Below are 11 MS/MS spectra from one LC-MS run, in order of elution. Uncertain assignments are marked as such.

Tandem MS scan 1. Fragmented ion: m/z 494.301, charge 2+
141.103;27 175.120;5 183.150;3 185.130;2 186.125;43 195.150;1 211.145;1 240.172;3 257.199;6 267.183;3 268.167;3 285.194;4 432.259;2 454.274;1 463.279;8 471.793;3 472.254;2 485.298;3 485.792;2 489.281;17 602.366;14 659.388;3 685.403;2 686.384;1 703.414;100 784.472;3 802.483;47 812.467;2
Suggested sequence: [+57.0215]-KVTLGGSIR
Reliability: medium
Other candidates: K[+57.0215]VTLGGSIR, very low
The doubt is over which residue is modified.
Fragment assignments (best match):
175.120 y1
186.125 b1
257.199 a2
267.183 b2-H2O
268.167 b2-NH3
285.194 b2
432.259 y4
472.254 y5-NH3
485.298 precursor-H2O++
485.792 precursor-NH3++
489.281 y5
602.366 y6
685.403 y7-H2O
686.384 y7-NH3
703.414 y7
784.472 y8-H2O
802.483 y8

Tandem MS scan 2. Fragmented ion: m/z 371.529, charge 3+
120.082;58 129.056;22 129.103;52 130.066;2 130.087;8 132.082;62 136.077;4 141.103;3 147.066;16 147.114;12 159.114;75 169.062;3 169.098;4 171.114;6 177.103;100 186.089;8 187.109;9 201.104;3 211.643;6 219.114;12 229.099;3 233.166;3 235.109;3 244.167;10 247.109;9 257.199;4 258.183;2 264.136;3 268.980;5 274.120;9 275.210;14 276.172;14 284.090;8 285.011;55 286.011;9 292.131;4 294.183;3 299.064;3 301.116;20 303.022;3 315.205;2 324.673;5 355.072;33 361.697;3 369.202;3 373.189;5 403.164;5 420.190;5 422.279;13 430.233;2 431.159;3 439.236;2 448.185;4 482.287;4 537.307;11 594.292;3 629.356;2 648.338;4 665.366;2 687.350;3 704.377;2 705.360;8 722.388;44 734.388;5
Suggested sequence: [+57.0215]-FSVGQDFKK
Reliability: medium
Fragment assignments:
120.082 Imm-F
129.103 y1-H2O
130.087 y1-NH3
147.114 y1
177.103 a1
211.643 y3++
257.199 y2-H2O
258.183 y2-NH3
264.136 a2
274.120 b2-H2O
275.210 y2
292.131 b2
301.116 internal-GQD
324.673 y5-NH3++
361.697 y6++
373.189 b3-H2O
422.279 y3
448.185 internal-GQDF
537.307 y4
648.338 y5-NH3
665.366 y5
704.377 y6-H2O
705.360 y6-NH3
722.388 y6

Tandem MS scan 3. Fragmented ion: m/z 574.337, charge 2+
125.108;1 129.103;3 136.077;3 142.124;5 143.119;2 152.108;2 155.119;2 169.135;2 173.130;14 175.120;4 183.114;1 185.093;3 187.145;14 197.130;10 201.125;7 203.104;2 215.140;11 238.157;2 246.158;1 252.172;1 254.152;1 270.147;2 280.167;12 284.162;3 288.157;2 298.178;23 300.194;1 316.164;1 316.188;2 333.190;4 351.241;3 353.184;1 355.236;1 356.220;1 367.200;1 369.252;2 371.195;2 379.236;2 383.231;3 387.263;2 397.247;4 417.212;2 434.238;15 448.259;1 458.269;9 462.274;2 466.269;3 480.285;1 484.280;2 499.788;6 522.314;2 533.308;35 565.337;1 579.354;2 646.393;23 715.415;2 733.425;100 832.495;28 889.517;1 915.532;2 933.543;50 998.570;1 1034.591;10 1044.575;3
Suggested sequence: LTTVSIVTSAR
Reliability: high
Fragment assignments:
173.130 internal-TV-CO
175.120 y1
183.114 internal-TV-H2O
185.093 internal-TT-H2O
187.145 a2
197.130 b2-H2O
201.125 internal-TV
203.104 internal-TT
215.140 b2
246.158 y2
270.147 internal-TVS-H2O
288.157 internal-TVS
298.178 b3-H2O
300.194 internal-VSI
316.164 y3-NH3
316.188 b3
333.190 y3
397.247 b4-H2O
417.212 y4-NH3
434.238 y4
458.269 y9-H2O++
484.280 b5-H2O
533.308 y5
565.337 precursor-H2O++
646.393 y6
715.415 y7-H2O
733.425 y7
832.495 y8
915.532 y9-H2O
933.543 y9
1034.591 y10

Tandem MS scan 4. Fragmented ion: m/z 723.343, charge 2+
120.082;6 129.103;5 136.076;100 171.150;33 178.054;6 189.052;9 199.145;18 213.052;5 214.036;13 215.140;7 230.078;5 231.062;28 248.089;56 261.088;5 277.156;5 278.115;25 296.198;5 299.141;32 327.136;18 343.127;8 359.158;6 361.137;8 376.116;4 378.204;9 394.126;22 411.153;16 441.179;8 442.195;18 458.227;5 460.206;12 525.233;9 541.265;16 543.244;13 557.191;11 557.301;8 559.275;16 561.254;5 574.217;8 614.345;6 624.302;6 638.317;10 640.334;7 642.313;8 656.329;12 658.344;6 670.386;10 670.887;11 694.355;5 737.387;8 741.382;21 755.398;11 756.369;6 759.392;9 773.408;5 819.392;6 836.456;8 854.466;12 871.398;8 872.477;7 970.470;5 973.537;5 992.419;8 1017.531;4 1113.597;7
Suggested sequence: VVSGDTVTIYYND
Reliability: high
Fragment assignments:
136.076 Imm-Y
171.150 a2
199.145 b2
215.140 internal-TI
230.078 y2-H2O
231.062 y2-NH3
248.089 y2
277.156 internal-IY
278.115 internal-YN
299.141 internal-YY-CO
327.136 internal-YY
359.158 internal-VSGD
361.137 internal-SGDT
378.204 internal-TIY
394.126 y3-NH3
411.153 y3
441.179 internal-YYN
458.227 b5
541.265 b6-H2O
557.191 y4-NH3
559.275 b6
574.217 y4
640.334 b7-H2O
658.344 b7
741.382 b8-H2O
759.392 b8
854.466 b9-H2O
872.477 b9
1017.531 b10-H2O

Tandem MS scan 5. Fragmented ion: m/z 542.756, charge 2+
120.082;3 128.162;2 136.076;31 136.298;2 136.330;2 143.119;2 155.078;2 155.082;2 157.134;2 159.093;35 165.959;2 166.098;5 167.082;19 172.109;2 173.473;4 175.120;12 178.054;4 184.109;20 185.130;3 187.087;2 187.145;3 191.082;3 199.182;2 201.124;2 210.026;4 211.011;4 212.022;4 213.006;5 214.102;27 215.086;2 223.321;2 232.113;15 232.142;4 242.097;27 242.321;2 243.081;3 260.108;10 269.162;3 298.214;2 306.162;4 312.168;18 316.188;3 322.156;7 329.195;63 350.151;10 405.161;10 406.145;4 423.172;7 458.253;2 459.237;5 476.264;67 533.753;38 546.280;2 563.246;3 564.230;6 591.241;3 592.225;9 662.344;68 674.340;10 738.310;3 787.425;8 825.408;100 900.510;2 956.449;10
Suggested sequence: QMYWFPGR
Reliability: high
Fragment assignments:
120.082 Imm-F
136.076 Imm-Y
155.082 internal-PG
159.093 Imm-W
175.120 y1
232.113 a2
232.142 y2
242.097 b2-H2O
243.081 b2-NH3
260.108 b2
312.168 y3-NH3
322.156 internal-YW-CO
329.195 y3
350.151 internal-YW
405.161 b3-H2O
406.145 b3-NH3
423.172 b3
458.253 y4-H2O
459.237 y4-NH3
476.264 y4
533.753 precursor-H2O++
591.241 b4-H2O
592.225 b4-NH3
662.344 y5
738.310 b5-H2O
825.408 y6
956.449 y7

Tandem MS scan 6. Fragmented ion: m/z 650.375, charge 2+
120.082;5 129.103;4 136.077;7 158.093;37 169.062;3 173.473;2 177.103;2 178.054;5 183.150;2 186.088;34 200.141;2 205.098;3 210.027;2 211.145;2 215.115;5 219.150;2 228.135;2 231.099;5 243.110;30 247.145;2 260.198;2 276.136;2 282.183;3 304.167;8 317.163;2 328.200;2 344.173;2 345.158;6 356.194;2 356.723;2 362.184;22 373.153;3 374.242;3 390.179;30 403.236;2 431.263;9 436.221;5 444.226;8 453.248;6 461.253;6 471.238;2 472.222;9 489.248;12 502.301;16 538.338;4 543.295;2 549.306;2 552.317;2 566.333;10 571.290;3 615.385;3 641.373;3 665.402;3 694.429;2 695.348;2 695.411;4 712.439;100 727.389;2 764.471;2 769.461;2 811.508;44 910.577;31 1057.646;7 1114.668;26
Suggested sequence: [+57.0215]-GAGFVVPIAGNIK
Reliability: low
Fragment assignments:
120.082 Imm-F
129.103 y1-H2O
158.093 a2
177.103 internal-GF-CO
183.150 internal-PI-CO
186.088 b2
200.141 internal-NI-CO
205.098 internal-GF
211.145 internal-PI
215.115 a3
219.150 internal-FV-CO
228.135 internal-NI
243.110 b3
247.145 internal-FV
260.198 y2
276.136 internal-AGF
282.183 internal-PIA
304.167 internal-GFV
356.194 internal-IAGN
356.723 y7++
362.184 a4
374.242 y3
390.179 b4
403.236 internal-GFVV
431.263 y4
453.248 internal-PIAGN
461.253 a5
471.238 b5-H2O
489.248 b5
502.301 y5
566.333 internal-PIAGNI
615.385 y6
641.373 precursor-H2O++
695.411 y7-NH3
712.439 y7
811.508 y8
910.577 y9
1057.646 y10
1114.668 y11

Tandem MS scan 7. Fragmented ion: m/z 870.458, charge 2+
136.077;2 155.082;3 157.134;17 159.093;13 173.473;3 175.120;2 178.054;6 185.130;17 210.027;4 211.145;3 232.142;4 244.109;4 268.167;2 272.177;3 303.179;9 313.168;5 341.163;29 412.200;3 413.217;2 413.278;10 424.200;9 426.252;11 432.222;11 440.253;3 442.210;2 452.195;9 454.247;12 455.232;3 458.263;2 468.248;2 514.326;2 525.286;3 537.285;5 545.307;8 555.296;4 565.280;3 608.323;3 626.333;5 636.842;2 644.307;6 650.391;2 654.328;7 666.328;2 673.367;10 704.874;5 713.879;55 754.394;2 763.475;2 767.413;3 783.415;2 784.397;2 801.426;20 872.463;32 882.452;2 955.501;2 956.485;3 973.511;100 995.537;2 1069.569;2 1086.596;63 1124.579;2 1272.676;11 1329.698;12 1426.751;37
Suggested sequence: ALEPGWITAQQIEAGR
Reliability: high
Fragment assignments:
155.082 internal-PG
157.134 a2
159.093 Imm-W
175.120 y1
185.130 b2
232.142 y2
244.109 internal-GW
303.179 y3
341.163 internal-PGW
432.222 y4
440.253 a5
454.247 internal-PGWI
468.248 b5
545.307 y5
555.296 internal-PGWIT
626.333 a6
636.842 y11++
654.328 b6
673.367 y6
704.874 y13-H2O++
713.879 y13++
767.413 b7
783.415 y7-H2O
784.397 y7-NH3
801.426 y7
872.463 y8
955.501 y9-H2O
956.485 y9-NH3
973.511 y9
1069.569 y10-NH3
1086.596 y10
1272.676 y11
1329.698 y12
1426.751 y13

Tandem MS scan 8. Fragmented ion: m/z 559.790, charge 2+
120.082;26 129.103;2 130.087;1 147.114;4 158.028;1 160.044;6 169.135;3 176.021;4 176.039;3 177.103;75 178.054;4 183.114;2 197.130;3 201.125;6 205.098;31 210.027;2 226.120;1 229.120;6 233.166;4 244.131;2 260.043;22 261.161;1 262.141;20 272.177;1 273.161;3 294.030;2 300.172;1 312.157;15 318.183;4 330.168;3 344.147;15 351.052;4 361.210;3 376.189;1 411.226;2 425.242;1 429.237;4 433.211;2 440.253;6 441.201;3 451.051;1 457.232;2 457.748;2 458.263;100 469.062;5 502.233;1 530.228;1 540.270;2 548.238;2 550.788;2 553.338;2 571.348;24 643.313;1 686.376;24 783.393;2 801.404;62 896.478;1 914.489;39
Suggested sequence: GFLDDIPVDK
Reliability: high
Fragment assignments:
120.082 Imm-F
129.103 y1-H2O
130.087 y1-NH3
147.114 y1
169.135 internal-PV-CO
177.103 a2
197.130 internal-PV
201.125 internal-LD-CO
205.098 b2
229.120 internal-LD
233.166 internal-FL-CO
244.131 y2-H2O
261.161 internal-FL
262.141 y2
300.172 b3-H2O
312.157 internal-PVD
318.183 b3
344.147 internal-LDD
361.210 y3
376.189 internal-FLD
425.242 internal-DIPV
433.211 b4
440.253 y4-H2O
441.201 internal-DDIP
457.232 internal-LDDI
457.748 y8++
458.263 y4
530.228 b5-H2O
548.238 b5
550.788 precursor-H2O++
553.338 y5-H2O
571.348 y5
643.313 b6-H2O
686.376 y6
783.393 y7-H2O
801.404 y7
896.478 y8-H2O
914.489 y8

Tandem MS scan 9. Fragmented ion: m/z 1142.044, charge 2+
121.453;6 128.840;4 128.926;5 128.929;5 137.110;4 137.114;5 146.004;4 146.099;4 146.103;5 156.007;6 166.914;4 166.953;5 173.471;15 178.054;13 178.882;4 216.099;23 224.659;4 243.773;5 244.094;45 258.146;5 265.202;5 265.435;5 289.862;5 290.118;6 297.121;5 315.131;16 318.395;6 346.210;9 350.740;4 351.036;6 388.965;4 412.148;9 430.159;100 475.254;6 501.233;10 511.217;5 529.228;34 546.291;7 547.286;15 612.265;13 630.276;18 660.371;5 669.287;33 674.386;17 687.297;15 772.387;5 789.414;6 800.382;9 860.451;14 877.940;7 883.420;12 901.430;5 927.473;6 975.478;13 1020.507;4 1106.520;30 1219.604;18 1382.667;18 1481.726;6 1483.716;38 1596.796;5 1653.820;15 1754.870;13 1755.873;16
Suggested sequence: [+57.0215]-DAADVTGITYIMDADKAEAQK
Reliability: medium
Fragment assignments:
216.099 a2
244.094 b2
258.146 y2-NH3
297.121 b3-H2O
315.131 b3
346.210 y3
412.148 b4-H2O
430.159 b4
475.254 y4
501.233 a5
511.217 b5-H2O
529.228 b5
546.291 y5
612.265 b6-H2O
630.276 b6
669.287 b7-H2O
674.386 y6
687.297 b7
772.387 y7-NH3
789.414 y7
800.382 b8
860.451 y8
877.940 y16++
883.420 b9-H2O
901.430 b9
927.473 y17++
975.478 y9
1020.507 y19++
1106.520 y10
1219.604 y11
1382.667 y12
1483.716 y13
1596.796 y14
1653.820 y15
1754.870 y16
1755.873 y16 iso1

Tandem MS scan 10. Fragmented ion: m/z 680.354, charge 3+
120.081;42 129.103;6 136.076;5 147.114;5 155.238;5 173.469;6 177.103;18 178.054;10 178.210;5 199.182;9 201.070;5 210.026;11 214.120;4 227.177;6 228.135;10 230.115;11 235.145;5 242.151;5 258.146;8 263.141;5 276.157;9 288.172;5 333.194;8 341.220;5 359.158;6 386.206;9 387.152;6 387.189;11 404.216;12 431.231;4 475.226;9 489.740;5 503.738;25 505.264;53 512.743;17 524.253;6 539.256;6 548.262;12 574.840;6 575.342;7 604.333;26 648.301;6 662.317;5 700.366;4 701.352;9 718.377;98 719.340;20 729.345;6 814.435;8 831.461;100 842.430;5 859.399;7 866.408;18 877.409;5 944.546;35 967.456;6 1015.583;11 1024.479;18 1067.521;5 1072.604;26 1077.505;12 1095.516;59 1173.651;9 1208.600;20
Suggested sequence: [+57.0215]-FKGEEAFTGAILNVTQEK
Reliability: low
Other candidates: FK[+57.0215]GEEAFTGAILNVTQEK, very low
The doubt is over which residue is modified.
Fragment assignments (best match):
120.081 Imm-F
129.103 y1-H2O
147.114 y1
177.103 a1
199.182 internal-IL-CO
214.120 internal-NV
227.177 internal-IL
228.135 internal-LN
230.115 internal-TQ
242.151 internal-GAI
258.146 y2-H2O
276.157 y2
333.194 b2
341.220 internal-ILN
359.158 internal-TQE
386.206 y3-H2O
387.152 internal-GEEA
387.189 y3-NH3
404.216 y3
475.226 b8-H2O++
503.738 b9-H2O++
505.264 y4
512.743 b9++
539.256 b10-H2O++
548.262 b10++
604.333 y5
648.301 b5
700.366 y6-H2O
701.352 y6-NH3
718.377 y6
719.340 b6
814.435 y7-NH3
831.461 y7
866.408 b7
944.546 y8
967.456 b8
1015.583 y9
1024.479 b9
1067.521 a10
1072.604 y10
1077.505 b10-H2O
1095.516 b10
1173.651 y11
1208.600 b11

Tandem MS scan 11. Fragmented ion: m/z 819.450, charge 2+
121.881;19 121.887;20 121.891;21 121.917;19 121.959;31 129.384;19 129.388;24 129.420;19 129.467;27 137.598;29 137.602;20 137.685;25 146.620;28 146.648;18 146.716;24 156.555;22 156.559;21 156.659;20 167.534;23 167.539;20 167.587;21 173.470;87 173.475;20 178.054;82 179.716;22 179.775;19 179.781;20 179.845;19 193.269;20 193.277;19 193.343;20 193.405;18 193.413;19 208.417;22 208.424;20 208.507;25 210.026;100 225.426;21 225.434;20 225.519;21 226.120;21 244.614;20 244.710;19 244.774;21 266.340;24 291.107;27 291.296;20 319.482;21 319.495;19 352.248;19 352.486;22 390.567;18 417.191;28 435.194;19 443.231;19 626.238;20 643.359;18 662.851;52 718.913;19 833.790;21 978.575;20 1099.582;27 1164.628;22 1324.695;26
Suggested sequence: ISIPQEIDVLLFGGH
Reliability: low
Fragment assignments:
417.191 y4
643.359 y6
662.851 y12++
1099.582 y10
1324.695 y12

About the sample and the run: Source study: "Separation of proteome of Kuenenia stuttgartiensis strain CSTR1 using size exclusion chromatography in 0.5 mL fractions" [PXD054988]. Origin (species): Candidatus Kuenenia stuttgartensis. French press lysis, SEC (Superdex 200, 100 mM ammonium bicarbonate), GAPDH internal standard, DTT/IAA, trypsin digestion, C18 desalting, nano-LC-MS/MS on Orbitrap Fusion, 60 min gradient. Sample details: run type: fraction series; strain: CSTR1; material: cell extract; extract: size exclusion fraction F3 (0.5 mL); fraction: F3. The protease here was trypsin. For these measurements the instrument was Orbitrap Fusion and fragmentation was done by HCD.